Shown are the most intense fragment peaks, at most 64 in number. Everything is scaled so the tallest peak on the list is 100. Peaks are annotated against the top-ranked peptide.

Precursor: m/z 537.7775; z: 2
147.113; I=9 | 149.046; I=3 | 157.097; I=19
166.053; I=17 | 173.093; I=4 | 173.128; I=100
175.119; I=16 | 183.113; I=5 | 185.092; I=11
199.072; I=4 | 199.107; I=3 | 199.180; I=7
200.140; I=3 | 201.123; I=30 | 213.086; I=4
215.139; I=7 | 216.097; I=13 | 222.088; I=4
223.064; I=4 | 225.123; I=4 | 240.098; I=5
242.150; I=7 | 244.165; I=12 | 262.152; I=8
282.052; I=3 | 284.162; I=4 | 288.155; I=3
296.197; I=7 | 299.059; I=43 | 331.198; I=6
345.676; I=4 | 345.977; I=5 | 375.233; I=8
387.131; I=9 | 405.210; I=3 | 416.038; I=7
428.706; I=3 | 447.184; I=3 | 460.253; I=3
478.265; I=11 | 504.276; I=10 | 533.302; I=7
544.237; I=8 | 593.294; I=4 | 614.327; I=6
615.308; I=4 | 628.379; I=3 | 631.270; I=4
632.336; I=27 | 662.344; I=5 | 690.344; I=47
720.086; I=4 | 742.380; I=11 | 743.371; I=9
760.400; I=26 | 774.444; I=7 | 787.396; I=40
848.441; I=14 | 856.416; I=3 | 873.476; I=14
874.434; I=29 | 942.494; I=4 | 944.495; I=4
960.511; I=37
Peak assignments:
m/z 147.113: y1
m/z 244.165: y2
m/z 331.198: y3
m/z 478.265: y4
m/z 593.294: y5
m/z 690.344: y6
m/z 345.676: y6(2+)
m/z 787.396: y7
m/z 874.434: y8
m/z 201.123: b2
m/z 288.155: b3
m/z 460.253: y4-H2O
m/z 856.416: y8-H2O
m/z 183.113: b2-H2O
m/z 173.128: a2
m/z 157.097: internal-SP-CO
m/z 185.092: internal-SP
m/z 213.086: internal-PD
m/z 447.184: internal-PDFS
m/z 544.237: internal-PPDFS
Sequence: SISPPDFSPK - confident, 99%
Formula: C49H75N11O16 | Calculated mass: 1073.5393 Da | Mass error: +1.0 ppm | Backbone bonds with an ion: 8 of 9 | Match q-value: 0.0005 | Species: Homo sapiens | Termini: one end was not made by the enzyme | Order taken from the database: S1-I2

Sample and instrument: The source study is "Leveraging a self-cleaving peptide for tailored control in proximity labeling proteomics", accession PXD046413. Species sampled: Homo sapiens. Conditions of this sample: material: cells; extract: streptavidin pull-down of biotinylated proteins. Proteins were proteolysed with trypsin. Mass spectrometer used: Q Exactive HF. Fragments with a clear isotope pattern were recalculated as singly charged ions.